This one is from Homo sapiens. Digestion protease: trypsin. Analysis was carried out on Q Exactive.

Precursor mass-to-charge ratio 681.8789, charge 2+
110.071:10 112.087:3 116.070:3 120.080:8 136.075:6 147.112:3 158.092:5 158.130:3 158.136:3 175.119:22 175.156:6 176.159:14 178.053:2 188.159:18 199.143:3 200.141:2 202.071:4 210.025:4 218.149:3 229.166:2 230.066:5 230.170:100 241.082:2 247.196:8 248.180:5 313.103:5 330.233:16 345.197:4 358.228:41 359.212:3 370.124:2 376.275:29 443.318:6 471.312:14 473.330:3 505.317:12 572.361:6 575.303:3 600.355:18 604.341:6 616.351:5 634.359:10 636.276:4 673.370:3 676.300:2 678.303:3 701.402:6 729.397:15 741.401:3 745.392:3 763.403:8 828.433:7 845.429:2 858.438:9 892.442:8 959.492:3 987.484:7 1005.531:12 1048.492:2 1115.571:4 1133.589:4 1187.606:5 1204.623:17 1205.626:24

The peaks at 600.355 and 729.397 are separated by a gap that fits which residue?
The gap is 129.042, which matches glutamate (E), residue mass 129.043.

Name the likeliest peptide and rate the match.
(tmt)-QLEEEEK(tmt) (0.99)

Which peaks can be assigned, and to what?
376.275 -> y(1) +K(tmt) | 505.317 -> y(2) +E | 634.359 -> y(3) +E | 763.403 -> y(4) +E | 892.442 -> y(5) +E | 1005.531 -> y(6) +L | 358.228 -> b(1) +(tmt)-Q | 471.312 -> b(2) +L | 600.355 -> b(3) +E | 729.397 -> b(4) +E | 858.438 -> b(5) +E | 987.484 -> b(6) +E | 616.351 -> y(3)-H2O | 745.392 -> y(4)-H2O | 330.233 -> a(1) | 443.318 -> a(2) | 572.361 -> a(3) | 701.402 -> a(4) | 959.492 -> a(6) | 673.370 -> prec-NH3(2+) | 230.170 -> cleaved tag

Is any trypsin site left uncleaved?
Count: 0.

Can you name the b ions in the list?
b1, b2, b3, b4, b5 and b6.

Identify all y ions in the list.
y1, y2, y3, y4, y5 and y6.

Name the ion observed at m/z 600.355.
m/z 600.355 is b(3): the first 3 residues (QLE), charge 1+.